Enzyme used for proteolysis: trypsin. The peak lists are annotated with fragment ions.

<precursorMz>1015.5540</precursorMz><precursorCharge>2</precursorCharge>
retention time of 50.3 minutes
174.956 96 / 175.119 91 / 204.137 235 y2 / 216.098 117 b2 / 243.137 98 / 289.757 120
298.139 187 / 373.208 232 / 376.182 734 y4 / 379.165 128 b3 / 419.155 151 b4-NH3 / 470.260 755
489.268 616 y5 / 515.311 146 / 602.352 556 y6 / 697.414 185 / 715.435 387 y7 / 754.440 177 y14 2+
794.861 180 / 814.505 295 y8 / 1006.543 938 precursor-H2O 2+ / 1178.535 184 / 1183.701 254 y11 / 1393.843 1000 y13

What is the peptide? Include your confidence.
QSYGSNPLQQLVLIIGDGK
Confidence: 99%